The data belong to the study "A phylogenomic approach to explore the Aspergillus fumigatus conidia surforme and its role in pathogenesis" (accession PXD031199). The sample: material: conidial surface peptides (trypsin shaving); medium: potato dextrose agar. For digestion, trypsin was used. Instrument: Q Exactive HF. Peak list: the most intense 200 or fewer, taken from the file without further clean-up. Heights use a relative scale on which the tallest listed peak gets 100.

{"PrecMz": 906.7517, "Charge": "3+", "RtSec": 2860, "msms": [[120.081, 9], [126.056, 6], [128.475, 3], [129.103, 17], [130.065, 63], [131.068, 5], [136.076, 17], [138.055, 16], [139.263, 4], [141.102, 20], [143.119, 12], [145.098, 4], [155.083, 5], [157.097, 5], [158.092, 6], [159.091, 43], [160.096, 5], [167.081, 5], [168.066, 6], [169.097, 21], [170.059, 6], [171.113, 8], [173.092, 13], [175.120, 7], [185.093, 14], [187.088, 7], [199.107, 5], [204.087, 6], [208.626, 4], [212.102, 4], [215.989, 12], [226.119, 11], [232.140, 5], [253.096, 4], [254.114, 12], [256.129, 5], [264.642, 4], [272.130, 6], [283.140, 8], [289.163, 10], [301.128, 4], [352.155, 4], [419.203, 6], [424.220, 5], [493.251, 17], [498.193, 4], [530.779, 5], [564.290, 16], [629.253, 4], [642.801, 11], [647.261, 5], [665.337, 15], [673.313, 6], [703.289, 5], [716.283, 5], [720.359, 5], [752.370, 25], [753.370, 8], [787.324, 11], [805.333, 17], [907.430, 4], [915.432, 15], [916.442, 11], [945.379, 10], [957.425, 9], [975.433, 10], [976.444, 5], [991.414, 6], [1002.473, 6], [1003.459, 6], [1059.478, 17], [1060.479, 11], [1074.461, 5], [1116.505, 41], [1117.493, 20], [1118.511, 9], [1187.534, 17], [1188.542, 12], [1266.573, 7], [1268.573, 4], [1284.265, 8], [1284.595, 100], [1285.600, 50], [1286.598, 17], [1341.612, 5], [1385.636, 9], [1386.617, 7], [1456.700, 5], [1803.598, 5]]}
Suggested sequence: VAPSSSSGGSSAWTATPAGGSYSTAGFGGR [99%]
Precursor error: +0.6 ppm
Backbone bonds with an ion: 18 of 29
From protein: Allergen, putative (AFUA_3G02940, Q4WF99)
Neutral mass: 2717.233 Da
Matched peaks: {"120.081": "immonium F", "136.076": "immonium Y", "141.102": "int(AP-CO)", "143.119": "a2", "145.098": "int(TA-CO)", "155.083": "int(TA-H2O)", "157.097": "int(PS-CO)", "158.092": "y1-NH3", "159.091": "immonium W", "160.096": "immonium W M+1", "167.081": "int(PS-H2O)", "169.097": "int(AP)", "171.113": "b2", "173.092": "int(TA)", "175.120": "y1", "185.093": "int(PS)", "199.107": "int(TP)", "226.119": "int(PAG)", "232.140": "y2", "256.129": "int(APS)", "272.130": "y3-NH3", "283.140": "int(PAGG)", "289.163": "y3", "419.203": "y4-NH3", "424.220": "b5-H2O", "493.251": "y5", "564.290": "y6", "642.801": "y14^2+", "665.337": "y7", "673.313": "b8", "752.370": "y8", "753.370": "y8 M+1", "915.432": "y9", "916.442": "y9 M+1", "957.425": "b12-H2O", "975.433": "b12", "976.444": "b12 M+1", "1002.473": "y10", "1059.478": "y11", "1060.479": "y11 M+1", "1116.505": "y12", "1187.534": "y13", "1188.542": "y13 M+1", "1266.573": "y14-H2O", "1284.595": "y14", "1285.600": "y14 M+1", "1286.598": "y14 M+2", "1385.636": "y15", "1456.700": "y16"}